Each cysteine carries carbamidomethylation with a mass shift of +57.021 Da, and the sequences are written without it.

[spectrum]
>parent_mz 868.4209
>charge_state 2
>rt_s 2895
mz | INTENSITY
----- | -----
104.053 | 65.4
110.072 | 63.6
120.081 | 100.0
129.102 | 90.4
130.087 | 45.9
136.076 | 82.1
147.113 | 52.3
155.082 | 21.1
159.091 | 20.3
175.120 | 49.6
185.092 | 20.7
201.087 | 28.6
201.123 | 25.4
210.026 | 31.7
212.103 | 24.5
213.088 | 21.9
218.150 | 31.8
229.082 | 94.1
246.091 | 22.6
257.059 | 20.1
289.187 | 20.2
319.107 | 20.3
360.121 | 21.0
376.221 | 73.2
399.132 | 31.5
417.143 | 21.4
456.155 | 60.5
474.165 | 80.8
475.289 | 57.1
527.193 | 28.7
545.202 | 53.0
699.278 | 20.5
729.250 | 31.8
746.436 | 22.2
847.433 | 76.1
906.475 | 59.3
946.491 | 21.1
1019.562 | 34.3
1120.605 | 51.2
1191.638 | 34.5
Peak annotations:
y1 +K: 147.113
y2 +A: 218.150
y3 +A: 289.187
y4 +S: 376.221
y5 +V: 475.289
y8 +SAI: 746.436
y9 +C: 906.475
y10 +I: 1019.562
y11 +T: 1120.605
y12 +A: 1191.638
b2 +[Acetyl]-AD: 229.082
b3 +M: 360.121
b4 +G: 417.143
b5 +G: 474.165
b6 +A: 545.202
y1-H2O: 129.102
y1-NH3: 130.087
y2-NH3: 201.123
b4-H2O: 399.132
b5-H2O: 456.155
b6-H2O: 527.193
b8-H2O: 699.278
a2: 201.087
MGG internal: 246.091
CSA internal: 319.107
imm M: 104.053
Top hit: [Acetyl]-ADMGGAATICSAIVSAAK
Estimated probability: 99%
Runners-up: none found
PTMs: acetylation on the N-terminus
Formula: C71H122N20O26S2
Theoretical neutral mass: 1734.8281 Da
Intensity explained: 66%
Bond coverage: 14 of 17
Protein match: Cytosol aminopeptidase (LAP3, P28838)
Protein's organism: Homo sapiens
Precursor neutral mass: 1734.827 Da

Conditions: Organism: Homo sapiens. Experimental condition: material: ejaculated spermatozoa. The digestion used trypsin. Spectra were acquired by HCD fragmentation.